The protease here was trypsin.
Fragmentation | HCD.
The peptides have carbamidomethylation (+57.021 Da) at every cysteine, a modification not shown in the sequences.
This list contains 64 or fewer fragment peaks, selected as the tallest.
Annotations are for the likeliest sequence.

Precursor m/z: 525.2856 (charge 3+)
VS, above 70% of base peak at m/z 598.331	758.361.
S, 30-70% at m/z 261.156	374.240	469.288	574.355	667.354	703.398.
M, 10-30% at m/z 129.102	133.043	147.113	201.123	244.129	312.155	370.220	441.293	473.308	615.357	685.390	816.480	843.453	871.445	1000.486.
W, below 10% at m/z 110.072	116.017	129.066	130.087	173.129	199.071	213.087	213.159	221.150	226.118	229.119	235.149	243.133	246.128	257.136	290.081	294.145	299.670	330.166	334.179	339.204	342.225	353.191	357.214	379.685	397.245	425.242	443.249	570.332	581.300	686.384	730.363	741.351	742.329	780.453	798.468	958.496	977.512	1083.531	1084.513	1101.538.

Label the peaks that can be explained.
129.10 y1-H2O | 130.09 y1-NH3 | 133.04 C(cam) immonium | 147.11 y1 | 173.13 internal TV-CO | 201.12 internal TV | 213.16 internal LV | 229.12 internal VE | 235.15 b4²⁺ | 243.13 internal LE | 244.13 y2-NH3 | 257.14 b2 | 261.16 y2 | 290.08 internal EC | 299.67 b5²⁺ | 312.16 internal ETV-H2O | 330.17 internal ETV | 342.23 a3 | 353.19 b3-NH3 | 357.21 y3-NH3 | 370.22 b3 | 374.24 y3 | 379.69 b6²⁺ | 441.29 a4 | 443.25 internal LETV | 469.29 b4 | 473.31 y4 | 570.33 a5 | 574.36 y5 | 581.30 b5-NH3 | 598.33 b5 | 685.39 y6-H2O | 703.40 y6 | 730.36 a6 | 758.36 b6 | 798.47 y7-H2O | 816.48 y7 | 843.45 a7 | 871.45 b7 | 958.50 y8-H2O | 1000.49 b8 | 1083.53 b9-H2O | 1084.51 b9-NH3 | 1101.54 b9

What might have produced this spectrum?
[+43.0058]-GRLVECLETVLNK
Confidence: very strong, 99%
Other candidates: none found

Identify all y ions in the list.
y1, y2, y3, y4, y5, y6 and y7.